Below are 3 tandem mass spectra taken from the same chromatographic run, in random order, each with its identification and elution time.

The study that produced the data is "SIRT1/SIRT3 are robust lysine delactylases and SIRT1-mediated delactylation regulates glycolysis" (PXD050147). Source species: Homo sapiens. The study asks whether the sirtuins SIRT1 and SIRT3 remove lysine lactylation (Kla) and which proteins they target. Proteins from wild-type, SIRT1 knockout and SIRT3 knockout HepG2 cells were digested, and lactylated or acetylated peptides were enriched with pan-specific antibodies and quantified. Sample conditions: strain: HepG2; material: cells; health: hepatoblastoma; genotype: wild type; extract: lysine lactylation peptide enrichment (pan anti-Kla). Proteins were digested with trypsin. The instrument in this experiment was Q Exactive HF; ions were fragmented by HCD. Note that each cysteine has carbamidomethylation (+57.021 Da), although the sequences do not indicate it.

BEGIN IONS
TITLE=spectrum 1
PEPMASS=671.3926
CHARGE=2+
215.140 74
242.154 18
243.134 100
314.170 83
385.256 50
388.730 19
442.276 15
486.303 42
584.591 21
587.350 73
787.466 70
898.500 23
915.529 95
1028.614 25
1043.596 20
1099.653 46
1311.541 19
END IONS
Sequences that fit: {"LEALQK(+72.02)TTPIR": 0.90}
Labelled peaks:
385.256 → y3
486.303 → y4
587.350 → y5
787.466 → y6
915.529 → y7
1028.614 → y8
1099.653 → y9
243.134 → b2
314.170 → b3
898.500 → y7-NH3
215.140 → a2
Recorded at 60.9 min

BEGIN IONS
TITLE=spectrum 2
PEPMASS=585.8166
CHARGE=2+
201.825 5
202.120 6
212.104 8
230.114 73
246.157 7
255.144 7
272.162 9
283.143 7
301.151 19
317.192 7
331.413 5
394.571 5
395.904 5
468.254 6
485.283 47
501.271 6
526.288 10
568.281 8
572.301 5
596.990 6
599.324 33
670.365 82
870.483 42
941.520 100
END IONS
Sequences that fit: {"TQAK(+72.02)ANPAAAR": 0.90}
Labelled peaks:
246.157 → y2
317.192 → y3
485.283 → y5
599.324 → y6
670.365 → y7
870.483 → y8
941.520 → y9
230.114 → b2
301.151 → b3
501.271 → b4
572.301 → b5
468.254 → y5-NH3
212.104 → b2-H2O
283.143 → b3-H2O
202.120 → a2
272.162 → AK(+72.02) internal
Recorded at 11.4 min

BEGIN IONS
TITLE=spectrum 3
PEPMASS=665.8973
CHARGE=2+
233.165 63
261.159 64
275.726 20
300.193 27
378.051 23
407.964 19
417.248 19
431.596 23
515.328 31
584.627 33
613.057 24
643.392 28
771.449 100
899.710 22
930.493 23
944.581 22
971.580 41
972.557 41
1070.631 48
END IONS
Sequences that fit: {"FLVK(+72.02)GAQGGLLR": 0.90}
Labelled peaks:
515.328 → y5
643.392 → y6
771.449 → y8
971.580 → y9
1070.631 → y10
261.159 → b2
930.493 → b9
233.165 → a2
300.193 → VK(+72.02) internal
Recorded at 84.6 min